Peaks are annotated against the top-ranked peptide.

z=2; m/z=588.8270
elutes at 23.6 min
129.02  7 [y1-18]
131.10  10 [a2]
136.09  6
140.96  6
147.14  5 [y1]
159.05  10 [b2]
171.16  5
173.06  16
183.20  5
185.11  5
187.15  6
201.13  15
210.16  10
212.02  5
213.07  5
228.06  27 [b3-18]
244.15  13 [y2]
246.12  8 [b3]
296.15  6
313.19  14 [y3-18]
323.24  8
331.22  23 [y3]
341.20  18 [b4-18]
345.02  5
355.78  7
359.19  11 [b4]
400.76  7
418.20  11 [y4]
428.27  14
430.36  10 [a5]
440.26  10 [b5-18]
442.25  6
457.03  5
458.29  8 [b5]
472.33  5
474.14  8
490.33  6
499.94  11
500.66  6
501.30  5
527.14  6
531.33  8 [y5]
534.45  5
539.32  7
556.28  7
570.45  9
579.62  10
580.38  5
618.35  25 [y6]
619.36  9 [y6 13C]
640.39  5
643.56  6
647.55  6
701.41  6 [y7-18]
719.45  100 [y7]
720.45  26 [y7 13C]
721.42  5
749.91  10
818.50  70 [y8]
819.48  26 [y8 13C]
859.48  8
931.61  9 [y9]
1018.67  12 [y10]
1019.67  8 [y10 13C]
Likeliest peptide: GTSLVTSISSPK
Posterior probability: 99%
Mods: none
Monoisotopic mass: 1175.6398 Da
Precursor mass error: -0.3 ppm
Intensity explained: 64%
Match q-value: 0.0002
From protein: non-reducing end alpha-L-arabinofuranosidase (Ccel_1036, B8I9D8)
Measured neutral mass: 1175.639 Da
Residues whose order the peaks leave open: G1-T2

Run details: Conditions of this sample: organism: Ruminiclostridium cellulolyticum + Desulfovibrio vulgaris + Methanospirillum hungatei + Methanosaeta concilii; strain: H10 + Hildenborough + JF-1 + GP6; material: cells (quad-culture cell pellet); medium: modified VM medium with 10 g/L cellulose. Cleaved with trypsin. The peptide ions were fragmented by HCD; the mass spectrometer was LTQ Orbitrap Elite. Fragments were measured at unit resolution, so match them within 0.5 m/z.